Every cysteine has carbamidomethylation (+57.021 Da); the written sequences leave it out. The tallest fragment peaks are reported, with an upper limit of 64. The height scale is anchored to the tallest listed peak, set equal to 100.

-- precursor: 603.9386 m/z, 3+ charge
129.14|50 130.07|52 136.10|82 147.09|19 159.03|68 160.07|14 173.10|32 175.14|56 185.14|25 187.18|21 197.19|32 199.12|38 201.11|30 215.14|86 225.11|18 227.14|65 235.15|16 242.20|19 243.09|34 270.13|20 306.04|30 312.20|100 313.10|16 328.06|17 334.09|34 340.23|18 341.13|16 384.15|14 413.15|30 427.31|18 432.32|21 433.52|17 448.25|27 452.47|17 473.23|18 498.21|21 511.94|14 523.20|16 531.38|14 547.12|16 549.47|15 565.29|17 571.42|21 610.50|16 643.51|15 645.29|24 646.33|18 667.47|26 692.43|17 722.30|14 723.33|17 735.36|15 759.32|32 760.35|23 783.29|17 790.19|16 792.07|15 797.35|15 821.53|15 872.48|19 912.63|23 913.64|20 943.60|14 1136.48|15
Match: M(+15.99)WNPETYLNFADHR [99%]
PTMs: oxidation on M1
Molecular formula: C81H112N22O24S
Calculated mass: 1808.7941 Da
Share of listed intensity explained: 32%
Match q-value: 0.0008
Protein match: Trans-aconitate 2-methyltransferase (tam, I7G3M9)
Order taken from the database: M1-W2, P4-E5, T6-Y7
Peak identities: 136.10 immonium Y, 159.03 immonium W, 175.14 y1, 306.04 a2, 312.20 y2, 334.09 b2, 427.31 y3, 448.25 b3, 498.21 y4, 645.29 y5, 692.43 b11(2+), 759.32 y6, 872.48 y7, 1136.48 y9

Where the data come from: Organism of origin: Mycolicibacterium smegmatis. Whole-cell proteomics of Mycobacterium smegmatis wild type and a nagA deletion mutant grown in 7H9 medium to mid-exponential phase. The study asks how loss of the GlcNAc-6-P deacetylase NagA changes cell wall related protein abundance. Experimental condition: material: whole cells; medium: Middlebrook 7H9; time: mid-exponential phase (OD600 0.8); genotype: wild type. The digest was prepared with trypsin. Instrument of acquisition: Orbitrap Fusion. Low-resolution MS/MS; allow 0.5 m/z on fragment masses.